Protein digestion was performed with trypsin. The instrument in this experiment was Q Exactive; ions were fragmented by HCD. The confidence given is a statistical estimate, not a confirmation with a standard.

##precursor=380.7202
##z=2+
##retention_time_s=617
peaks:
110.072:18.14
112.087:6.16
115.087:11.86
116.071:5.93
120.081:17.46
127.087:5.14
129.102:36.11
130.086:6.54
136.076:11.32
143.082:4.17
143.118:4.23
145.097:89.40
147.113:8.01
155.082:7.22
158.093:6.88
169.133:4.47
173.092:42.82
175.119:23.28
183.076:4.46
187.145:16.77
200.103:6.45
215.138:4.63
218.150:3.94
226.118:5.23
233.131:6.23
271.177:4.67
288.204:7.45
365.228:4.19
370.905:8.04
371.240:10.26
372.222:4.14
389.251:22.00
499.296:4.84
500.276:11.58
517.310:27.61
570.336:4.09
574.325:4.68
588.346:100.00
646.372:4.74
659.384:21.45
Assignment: TAAQTLR (99%)
Modified residues: none
Explained peaks:
| m/z | ion |
|---|---|
| 175.119 | y1 |
| 288.204 | y2 |
| 389.251 | y3 |
| 517.310 | y4 |
| 588.346 | y5 |
| 659.384 | y6 |
| 173.092 | b2 |
| 158.093 | y1-NH3 |
| 271.177 | y2-NH3 |
| 371.240 | y3-H2O |
| 372.222 | y3-NH3 |
| 499.296 | y4-H2O |
| 570.336 | y5-H2O |
| 155.082 | b2-H2O |
| 226.118 | b3-H2O |
| 145.097 | a2 |
| 115.087 | AA-CO internal |
| 143.082 | AA internal |
| 187.145 | TL-CO internal |
| 200.103 | AQ internal |
| 215.138 | TL internal |
| 112.087 | Imm-R-NH3 |